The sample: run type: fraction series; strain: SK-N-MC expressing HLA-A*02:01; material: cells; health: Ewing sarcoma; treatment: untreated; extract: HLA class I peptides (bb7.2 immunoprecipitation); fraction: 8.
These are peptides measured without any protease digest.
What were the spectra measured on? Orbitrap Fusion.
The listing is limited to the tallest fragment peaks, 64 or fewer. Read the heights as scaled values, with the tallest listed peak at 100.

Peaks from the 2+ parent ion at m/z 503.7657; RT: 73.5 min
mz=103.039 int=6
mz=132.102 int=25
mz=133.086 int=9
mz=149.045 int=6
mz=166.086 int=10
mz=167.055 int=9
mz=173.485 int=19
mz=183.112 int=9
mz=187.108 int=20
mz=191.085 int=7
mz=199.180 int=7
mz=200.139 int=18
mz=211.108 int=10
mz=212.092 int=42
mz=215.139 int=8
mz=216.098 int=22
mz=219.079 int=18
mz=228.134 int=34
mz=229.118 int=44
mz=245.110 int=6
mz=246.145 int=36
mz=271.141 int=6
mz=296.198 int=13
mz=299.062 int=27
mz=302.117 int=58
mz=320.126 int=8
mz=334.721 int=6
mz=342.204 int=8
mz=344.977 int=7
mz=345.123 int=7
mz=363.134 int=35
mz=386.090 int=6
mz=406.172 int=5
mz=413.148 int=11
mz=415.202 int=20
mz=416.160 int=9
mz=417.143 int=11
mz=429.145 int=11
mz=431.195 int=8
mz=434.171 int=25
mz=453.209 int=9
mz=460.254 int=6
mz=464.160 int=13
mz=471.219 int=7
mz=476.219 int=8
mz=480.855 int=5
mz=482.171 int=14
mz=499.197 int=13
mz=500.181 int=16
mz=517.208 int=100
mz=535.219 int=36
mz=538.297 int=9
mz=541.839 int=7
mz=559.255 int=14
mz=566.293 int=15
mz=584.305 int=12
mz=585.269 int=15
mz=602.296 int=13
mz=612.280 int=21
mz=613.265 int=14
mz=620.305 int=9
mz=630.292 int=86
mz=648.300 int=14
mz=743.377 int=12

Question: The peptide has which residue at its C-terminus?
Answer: Leucine or isoleucine, i.e. L/I.

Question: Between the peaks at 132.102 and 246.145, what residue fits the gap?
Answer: Taking the difference yields 114.043, in agreement with asparagine (N), residue mass 114.043.

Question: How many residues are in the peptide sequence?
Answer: 9 amino acid residues.

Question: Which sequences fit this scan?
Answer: SQM(ox)ATILNL
Probability correct: 0.99

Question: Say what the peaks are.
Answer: 132.102 y1; 191.085 M(ox)A-CO internal; 215.139 TI internal; 216.098 b2; 219.079 M(ox)A internal; 228.134 y2-H2O; 229.118 y2-NH3; 246.145 y2; 302.117 M(ox)AT-H2O internal; 320.126 M(ox)AT internal; 342.204 y3-NH3; 345.123 b3-H2O; 363.134 b3; 406.172 a4; 416.160 b4-H2O; 417.143 b4-NH3; 434.171 b4; 471.219 b5-CH4SO; 517.208 b5-H2O; 535.219 b5; 584.305 b6-CH4SO; 620.305 a6; 630.292 b6-H2O; 648.300 b6; 743.377 b7-H2O

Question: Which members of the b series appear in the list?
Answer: b2, b3, b4, b5 and b6.